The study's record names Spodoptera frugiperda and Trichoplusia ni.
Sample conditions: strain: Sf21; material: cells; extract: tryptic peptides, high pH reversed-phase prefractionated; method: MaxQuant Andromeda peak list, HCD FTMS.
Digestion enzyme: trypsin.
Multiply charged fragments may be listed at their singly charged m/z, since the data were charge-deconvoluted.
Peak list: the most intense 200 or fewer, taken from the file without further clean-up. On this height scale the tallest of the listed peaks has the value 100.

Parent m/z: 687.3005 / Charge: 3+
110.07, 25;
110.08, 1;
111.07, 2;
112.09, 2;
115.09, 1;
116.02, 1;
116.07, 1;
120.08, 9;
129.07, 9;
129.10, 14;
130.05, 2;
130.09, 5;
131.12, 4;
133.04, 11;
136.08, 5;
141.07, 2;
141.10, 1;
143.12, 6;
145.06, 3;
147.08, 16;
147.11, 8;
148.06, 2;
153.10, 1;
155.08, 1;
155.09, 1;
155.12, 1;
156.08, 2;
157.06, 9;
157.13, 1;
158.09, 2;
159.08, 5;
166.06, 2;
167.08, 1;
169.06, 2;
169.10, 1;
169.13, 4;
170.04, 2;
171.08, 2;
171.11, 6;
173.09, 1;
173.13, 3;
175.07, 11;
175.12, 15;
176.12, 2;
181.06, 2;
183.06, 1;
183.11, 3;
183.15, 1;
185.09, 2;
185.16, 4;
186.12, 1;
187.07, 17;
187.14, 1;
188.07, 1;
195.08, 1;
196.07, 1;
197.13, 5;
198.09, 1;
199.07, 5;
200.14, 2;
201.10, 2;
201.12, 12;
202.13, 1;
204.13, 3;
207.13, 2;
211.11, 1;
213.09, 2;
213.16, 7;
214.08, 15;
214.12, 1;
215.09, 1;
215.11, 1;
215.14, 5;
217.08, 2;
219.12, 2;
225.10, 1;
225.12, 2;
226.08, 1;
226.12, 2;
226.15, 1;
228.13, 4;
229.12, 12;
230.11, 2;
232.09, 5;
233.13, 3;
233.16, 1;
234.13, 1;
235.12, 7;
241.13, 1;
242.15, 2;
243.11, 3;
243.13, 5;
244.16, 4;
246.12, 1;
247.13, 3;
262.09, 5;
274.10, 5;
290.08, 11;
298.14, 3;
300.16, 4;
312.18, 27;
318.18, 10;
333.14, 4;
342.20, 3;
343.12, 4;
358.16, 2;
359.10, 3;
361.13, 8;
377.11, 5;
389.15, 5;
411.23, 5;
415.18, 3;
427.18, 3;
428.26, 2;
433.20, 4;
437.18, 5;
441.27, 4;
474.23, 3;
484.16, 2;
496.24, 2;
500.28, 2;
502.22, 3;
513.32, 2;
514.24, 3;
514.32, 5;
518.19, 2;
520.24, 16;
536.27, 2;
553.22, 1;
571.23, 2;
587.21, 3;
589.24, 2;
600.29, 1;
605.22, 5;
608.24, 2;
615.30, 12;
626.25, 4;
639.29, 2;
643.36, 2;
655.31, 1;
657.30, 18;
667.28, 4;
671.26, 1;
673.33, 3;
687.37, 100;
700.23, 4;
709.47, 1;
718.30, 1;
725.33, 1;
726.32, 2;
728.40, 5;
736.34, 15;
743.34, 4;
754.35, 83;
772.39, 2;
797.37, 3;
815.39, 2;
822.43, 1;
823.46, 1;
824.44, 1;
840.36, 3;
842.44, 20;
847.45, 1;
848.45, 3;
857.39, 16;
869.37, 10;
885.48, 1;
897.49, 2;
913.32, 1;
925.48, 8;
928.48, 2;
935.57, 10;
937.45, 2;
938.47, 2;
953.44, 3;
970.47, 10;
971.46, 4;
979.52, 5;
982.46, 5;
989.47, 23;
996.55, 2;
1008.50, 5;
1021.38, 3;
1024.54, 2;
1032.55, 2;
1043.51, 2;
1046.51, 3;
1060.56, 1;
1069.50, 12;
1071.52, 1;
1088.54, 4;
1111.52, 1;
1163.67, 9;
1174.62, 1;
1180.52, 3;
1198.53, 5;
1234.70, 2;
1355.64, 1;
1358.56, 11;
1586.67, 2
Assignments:
- 754.35: y8
- 110.07: immonium H
- 657.30: y7
- 520.24: y6
- 147.08: a2
- 214.08: b3-H2O
- 736.34: y14++
- 129.10: y1-H2O
- 1069.50: y11
- 133.04: immonium C(cam)
- 1358.56: y13
- 175.07: b2
- 318.18: y4
- 869.37: y9
- 157.06: b2-H2O
- 147.11: y1
- 361.13: b4
- 437.18: int(DPHS)
- 130.09: y1-NH3
- 982.46: y10
- 377.11: int(C(+57.02)ES)
- 389.15: int(DLC(+57.02))
- 1198.53: y12
- 232.09: b3
- 343.12: b4-H2O
- 300.16: int(GEL)
- 333.14: a4
- 433.20: y5
- 1180.52: y12-H2O
- 415.18: int(GELD)
- 359.10: int(C(+57.02)ES-H2O)
- 342.20: int(LDL)
- 204.13: y2
- 502.22: y6-H2O
- 358.16: int(ELD)
- 518.19: int(DLC(+57.02)E)
- 1586.67: y15
- 111.07: immonium H isotope
- 639.29: y7-H2O
- 571.23: b6-H2O
- 186.12: y2-H2O
- 215.09: b3-H2O isotope
Best match: SSGELDLC(+57.02)ESLDPHSDGGGK
Estimated confidence: near certain, 99%
Modified residues: carbamidomethylation on C8
Precursor error: -0.2 ppm
Backbone bonds with an ion: 17 of 19
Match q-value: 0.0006
Source protein: Inositol hexakisphosphate and diphosphoinositol-pentakisphosphate kinase (LOC118266837, A0A9R0E5M8)
Position in protein: 34-53
Precursor neutral mass: 2058.880 Da
Order not fixed by the main ion series: none